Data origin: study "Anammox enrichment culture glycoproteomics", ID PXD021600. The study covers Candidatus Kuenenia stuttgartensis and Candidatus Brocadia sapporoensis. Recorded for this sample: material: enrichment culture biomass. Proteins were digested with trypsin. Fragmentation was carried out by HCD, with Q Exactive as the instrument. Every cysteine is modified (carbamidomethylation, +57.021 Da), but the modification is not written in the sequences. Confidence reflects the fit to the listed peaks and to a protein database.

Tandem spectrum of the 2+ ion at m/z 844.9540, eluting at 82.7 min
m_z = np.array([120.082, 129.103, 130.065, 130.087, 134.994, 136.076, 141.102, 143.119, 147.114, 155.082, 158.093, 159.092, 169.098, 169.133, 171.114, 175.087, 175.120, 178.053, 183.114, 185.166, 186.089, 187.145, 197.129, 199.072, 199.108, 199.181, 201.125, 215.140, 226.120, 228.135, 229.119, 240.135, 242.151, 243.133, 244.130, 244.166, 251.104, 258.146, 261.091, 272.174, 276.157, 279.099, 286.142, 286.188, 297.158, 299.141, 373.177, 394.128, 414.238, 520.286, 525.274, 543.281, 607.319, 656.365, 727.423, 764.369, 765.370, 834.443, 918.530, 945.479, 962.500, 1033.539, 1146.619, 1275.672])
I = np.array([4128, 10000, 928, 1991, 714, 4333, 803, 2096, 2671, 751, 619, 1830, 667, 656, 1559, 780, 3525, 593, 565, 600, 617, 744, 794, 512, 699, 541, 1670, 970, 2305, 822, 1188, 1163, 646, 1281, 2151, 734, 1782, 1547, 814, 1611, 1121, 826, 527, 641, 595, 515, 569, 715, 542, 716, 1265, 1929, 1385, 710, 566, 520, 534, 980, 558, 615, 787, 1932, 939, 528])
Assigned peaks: y1-H2O (129.103) | y1-NH3 (130.087) | a2 (143.119) | y1 (147.114) | b2 (171.114) | a3 (258.146) | y2 (276.157) | b3 (286.142) | int DKE (373.177) | b4 (414.238) | y4 (520.286) | b5-H2O (525.274) | b5 (543.281) | y5 (607.319) | b6 (656.365) | y7 (834.443) | y8-NH3 (945.479) | y8 (962.500) | y9 (1033.539) | y10 (1146.619) | y11 (1275.672)
Best match: GLDKEIAQNLSMLEK (99%)
PTMs: none | Formula: C72H125N19O25S | Matched intensity: 42% | Protein's organism: Kuenenia stuttgartiensis | Stretches of unproven order: G1-L2, N9-L10, M12-L13